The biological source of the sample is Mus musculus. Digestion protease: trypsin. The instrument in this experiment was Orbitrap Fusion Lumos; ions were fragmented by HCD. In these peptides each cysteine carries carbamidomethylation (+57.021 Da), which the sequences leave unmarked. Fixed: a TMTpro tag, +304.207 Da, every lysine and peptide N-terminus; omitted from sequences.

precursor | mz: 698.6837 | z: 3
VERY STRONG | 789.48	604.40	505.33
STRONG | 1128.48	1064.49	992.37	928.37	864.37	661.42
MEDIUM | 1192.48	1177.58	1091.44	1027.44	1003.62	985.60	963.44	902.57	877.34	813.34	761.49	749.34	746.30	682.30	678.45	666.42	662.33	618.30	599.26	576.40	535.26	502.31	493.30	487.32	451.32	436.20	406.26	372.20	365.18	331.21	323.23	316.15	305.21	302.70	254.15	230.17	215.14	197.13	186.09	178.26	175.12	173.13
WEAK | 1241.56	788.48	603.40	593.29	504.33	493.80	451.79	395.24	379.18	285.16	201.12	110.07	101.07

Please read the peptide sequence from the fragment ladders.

Precursor record: m/z 698.6837 | charge 3+ | neutral mass 2093.029 Da.

y ions read from the C-terminal end; the starting point is water plus a proton (19.018):
y1 175.12: +156.10 = R
y3 379.18: +204.06 = possibly G + M(+15.99)
y4 436.20: +57.02 = G
y5 599.26: +163.06 = Y
y6 746.30: +147.04 = M(+15.99)
y7 877.34: +131.04 = M
y8 992.37: +115.03 = D
y9 1091.44: +99.07 = V
y10 1192.48: +101.04 = T
Remaining mass between the last y ion and MH+: 901.56 = an unread stretch

The b series goes from the N-terminus, and its starting value is a proton (1.007):
b1 406.26: +405.25 = T with the terminal +304.21
b2 505.33: +99.07 = V
b3 604.40: +99.07 = V
b4 661.42: +57.02 = G
b5 789.48: +128.06 = Q
b6 902.57: +113.09 = L/I
b7 1003.62: +101.05 = T

Combined: TVVGQLTVDMM(ox)YG<204.06>R. These steps give only the mass of each gap. Any L could be I.

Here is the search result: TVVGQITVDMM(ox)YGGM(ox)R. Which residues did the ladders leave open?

204.06: GM(ox), 204.057 by calculation
The whole peptide comes to 2093.028 Da, against 2093.029 measured.

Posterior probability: 0.95
Matched peaks: 101.07 immonium Q, 173.13 internal-TV-CO, 175.12 y1, 186.09 internal-GQ, 197.13 internal-IT-H2O, 201.12 internal-TV, 215.14 internal-IT, 285.16 internal-VGQ, 305.21 intact tag, 316.15 internal-TVD, 372.20 y4-CH4SO, 379.18 y3, 406.26 b1, 436.20 y4, 487.32 b2-H2O, 505.33 b2, 535.26 y5-CH4SO, 576.40 a3, 599.26 y5, 604.40 b3, 661.42 b4, 682.30 y6-CH4SO, 746.30 y6, 761.49 a5, 789.48 b5, 813.34 y7-CH4SO, 877.34 y7, 902.57 b6, 928.37 y8-CH4SO, 985.60 b7-H2O, 992.37 y8, 1003.62 b7, 1027.44 y9-CH4SO, 1091.44 y9, 1128.48 y10-CH4SO, 1192.48 y10, 1241.56 y11-CH4SO